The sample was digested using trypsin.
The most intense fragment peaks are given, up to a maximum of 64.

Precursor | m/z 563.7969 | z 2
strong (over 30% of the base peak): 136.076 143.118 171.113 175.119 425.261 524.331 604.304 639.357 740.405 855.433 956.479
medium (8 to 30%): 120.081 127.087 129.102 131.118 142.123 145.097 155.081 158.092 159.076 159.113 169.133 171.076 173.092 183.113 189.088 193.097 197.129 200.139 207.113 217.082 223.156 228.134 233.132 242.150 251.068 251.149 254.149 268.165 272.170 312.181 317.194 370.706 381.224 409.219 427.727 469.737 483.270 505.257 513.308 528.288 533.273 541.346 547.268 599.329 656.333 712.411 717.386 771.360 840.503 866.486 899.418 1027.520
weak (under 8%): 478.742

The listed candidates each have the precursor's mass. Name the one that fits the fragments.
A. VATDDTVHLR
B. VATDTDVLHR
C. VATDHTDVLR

Final answer: B, VATDTDVLHR.

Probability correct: 99%
Matched peaks: 143.118: a2; 145.097: AT-28 internal; 155.081: AT-18 internal; 158.092: y1-17; 171.113: b2; 173.092: AT internal; 175.119: y1; 189.088: TD-28 internal; 217.082: TD internal; 223.156: LH-28 internal; 251.149: LH internal; 254.149: b3-18; 312.181: y2; 370.706: y6^2+; 425.261: y3; 469.737: y8-18^2+; 478.742: y8^2+; 505.257: y9-18^2+; 524.331: y4; 639.357: y5; 740.405: y6; 855.433: y7; 956.479: y8; 1027.520: y9
Looks chimeric with: NLQDAMHAAR (2+), giving 228.134: b2; 317.194: y3; 656.333: y6; 771.360: y7; 899.418: y8